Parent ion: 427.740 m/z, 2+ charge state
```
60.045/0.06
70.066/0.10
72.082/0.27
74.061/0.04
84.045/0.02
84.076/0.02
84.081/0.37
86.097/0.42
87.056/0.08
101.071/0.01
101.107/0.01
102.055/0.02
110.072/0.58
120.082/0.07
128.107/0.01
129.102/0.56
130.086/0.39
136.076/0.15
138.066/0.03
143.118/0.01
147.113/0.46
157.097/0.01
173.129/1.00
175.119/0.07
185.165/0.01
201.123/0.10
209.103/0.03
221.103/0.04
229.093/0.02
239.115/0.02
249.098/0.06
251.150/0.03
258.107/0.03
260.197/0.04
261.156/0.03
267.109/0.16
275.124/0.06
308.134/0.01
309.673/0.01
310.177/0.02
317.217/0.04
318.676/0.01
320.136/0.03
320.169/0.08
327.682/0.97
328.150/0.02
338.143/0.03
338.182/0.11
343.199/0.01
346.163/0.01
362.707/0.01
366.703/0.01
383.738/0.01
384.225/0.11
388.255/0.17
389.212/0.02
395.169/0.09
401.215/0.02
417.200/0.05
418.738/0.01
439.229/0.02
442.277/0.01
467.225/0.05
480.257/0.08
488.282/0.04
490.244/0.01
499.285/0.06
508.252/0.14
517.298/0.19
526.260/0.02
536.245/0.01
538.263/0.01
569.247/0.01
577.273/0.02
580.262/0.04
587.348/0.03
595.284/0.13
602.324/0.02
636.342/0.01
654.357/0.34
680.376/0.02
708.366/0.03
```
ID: SLHEAGLK [confident]
Measured neutral mass: 853.465 Da
Residues the ladder does not order: none
What each peak is: 60.045 a1 | 84.045 imm(E-18) | 84.081 imm(K-17) | 86.097 imm(L/I) | 101.107 imm(K) | 102.055 imm(E) | 110.072 imm(H) | 129.102 y1-18 | 130.086 y1-17 | 147.113 y1 | 173.129 a2 | 201.123 b2 | 239.115 internal HE-28 | 249.098 internal HE-18 | 251.150 internal LH | 258.107 internal EAG | 260.197 y2 | 267.109 internal HE | 317.217 y3 | 318.676 y6-18(2+) | 320.136 internal HEA-18 | 320.169 b3-18 | 327.682 y6(2+) | 338.143 internal HEA | 338.182 b3 | 384.225 y7(2+) | 388.255 y4 | 395.169 internal HEAG | 418.738 precursor-18(2+) | 439.229 a4 | 467.225 b4 | 499.285 y5-18 | 517.298 y5 | 538.263 b5 | 577.273 b6-18 | 595.284 b6 | 636.342 y6-18 | 654.357 y6 | 680.376 a7 | 708.366 b7

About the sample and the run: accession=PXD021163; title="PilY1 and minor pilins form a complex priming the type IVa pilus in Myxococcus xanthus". In terms of species, the sample is from Myxococcus xanthus DK 1622. Conditions of this sample: strain: DK1622 derivative. Protease for the digest: trypsin. The spectra were recorded on Q Exactive.